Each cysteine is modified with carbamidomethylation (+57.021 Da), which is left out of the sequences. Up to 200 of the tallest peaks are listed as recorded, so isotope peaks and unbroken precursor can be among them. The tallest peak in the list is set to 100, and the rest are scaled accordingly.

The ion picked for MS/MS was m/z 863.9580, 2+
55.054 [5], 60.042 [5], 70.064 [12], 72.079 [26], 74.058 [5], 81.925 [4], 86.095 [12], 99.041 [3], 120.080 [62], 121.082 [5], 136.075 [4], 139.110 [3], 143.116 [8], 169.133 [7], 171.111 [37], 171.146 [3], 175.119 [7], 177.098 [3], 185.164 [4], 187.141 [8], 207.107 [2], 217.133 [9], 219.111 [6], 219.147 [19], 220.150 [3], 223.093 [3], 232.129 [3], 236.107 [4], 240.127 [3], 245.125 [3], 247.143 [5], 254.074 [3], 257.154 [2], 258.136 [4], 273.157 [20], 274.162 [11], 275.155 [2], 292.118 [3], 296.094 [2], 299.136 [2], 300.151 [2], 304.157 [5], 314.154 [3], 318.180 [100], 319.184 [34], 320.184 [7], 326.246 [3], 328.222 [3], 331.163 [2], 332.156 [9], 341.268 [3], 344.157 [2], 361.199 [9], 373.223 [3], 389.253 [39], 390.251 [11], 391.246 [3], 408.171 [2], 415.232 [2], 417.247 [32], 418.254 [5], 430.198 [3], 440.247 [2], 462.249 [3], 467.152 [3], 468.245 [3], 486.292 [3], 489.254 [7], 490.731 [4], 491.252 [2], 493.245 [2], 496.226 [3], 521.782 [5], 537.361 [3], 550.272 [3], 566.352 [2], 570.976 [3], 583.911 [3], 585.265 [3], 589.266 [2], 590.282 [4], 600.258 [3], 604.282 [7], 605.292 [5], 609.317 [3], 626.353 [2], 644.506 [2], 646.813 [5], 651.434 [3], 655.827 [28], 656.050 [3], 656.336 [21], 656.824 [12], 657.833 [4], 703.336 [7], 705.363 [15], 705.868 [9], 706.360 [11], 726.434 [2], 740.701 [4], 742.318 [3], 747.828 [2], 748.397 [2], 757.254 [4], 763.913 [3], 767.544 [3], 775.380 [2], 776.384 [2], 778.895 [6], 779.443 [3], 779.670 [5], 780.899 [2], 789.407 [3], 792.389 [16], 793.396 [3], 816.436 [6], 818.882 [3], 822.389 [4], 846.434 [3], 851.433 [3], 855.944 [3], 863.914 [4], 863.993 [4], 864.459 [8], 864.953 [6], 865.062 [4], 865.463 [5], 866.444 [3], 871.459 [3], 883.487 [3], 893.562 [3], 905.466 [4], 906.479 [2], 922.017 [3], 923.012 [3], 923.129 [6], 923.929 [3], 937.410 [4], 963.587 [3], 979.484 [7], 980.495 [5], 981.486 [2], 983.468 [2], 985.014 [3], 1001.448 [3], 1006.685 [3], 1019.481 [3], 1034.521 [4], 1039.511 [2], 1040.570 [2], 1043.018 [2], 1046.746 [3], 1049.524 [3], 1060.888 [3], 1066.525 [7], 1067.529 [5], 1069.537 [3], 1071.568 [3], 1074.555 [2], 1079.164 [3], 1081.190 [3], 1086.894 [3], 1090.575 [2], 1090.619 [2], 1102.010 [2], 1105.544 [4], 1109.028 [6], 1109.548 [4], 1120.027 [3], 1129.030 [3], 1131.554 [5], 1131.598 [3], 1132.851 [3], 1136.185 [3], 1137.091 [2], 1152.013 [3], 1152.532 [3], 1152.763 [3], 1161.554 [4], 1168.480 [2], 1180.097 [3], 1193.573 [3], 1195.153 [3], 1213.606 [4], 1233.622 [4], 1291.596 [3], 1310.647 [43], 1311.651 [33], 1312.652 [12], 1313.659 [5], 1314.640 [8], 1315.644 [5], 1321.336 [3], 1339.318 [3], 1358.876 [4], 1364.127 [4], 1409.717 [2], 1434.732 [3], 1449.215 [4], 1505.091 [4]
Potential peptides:
* VAFVPFSYLVDQWR [very strong, 99%]
Formula: C85H119N19O20
Backbone bonds with an ion: 11 of 13
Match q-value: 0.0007
Measured neutral mass: 1725.901 Da
Residues the ladder does not order: V1-A2, L9-V10
Annotated peaks: 70.064 imm. P, 72.079 imm. V, 86.095 imm. L/I, 120.080 imm. F, 121.082 imm. F isotope, 136.075 imm. Y, 143.116 a2, 171.111 b2, 175.119 y1, 217.133 internal PF-28, 219.111 internal AF, 219.147 internal FV-28, 220.150 internal FV-28 isotope, 245.125 internal PF, 247.143 internal FV, 318.180 b3, 319.184 b3 isotope, 320.184 b3 2nd isotope, 361.199 y2, 389.253 a4, 415.232 internal AFVP, 417.247 b4, 418.254 b4 isotope, 489.254 y3, 604.282 y4, 646.813 y10-18^2, 655.827 y10^2, 705.363 y11^2, 705.868 y11^2 isotope, 748.397 b7, 778.895 y12^2, 816.436 y6, 979.484 y7, 980.495 y7 isotope, 1066.525 y8, 1067.529 y8 isotope, 1213.606 y9, 1310.647 y10, 1311.651 y10 isotope, 1312.652 y10 2nd isotope, 1313.659 y10 3rd isotope, 1409.717 y11
Another precursor seems to contribute: TLLPLLLESSTESVAEISSNSLER [z=3] - 328.222 b3, 893.562 b8, 905.466 y8, 1105.544 y10

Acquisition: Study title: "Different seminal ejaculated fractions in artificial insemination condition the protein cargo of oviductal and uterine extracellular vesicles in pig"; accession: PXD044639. The sample was taken from Sus scrofa domesticus. For digestion, trypsin was used. MS2 fragmentation method: CID.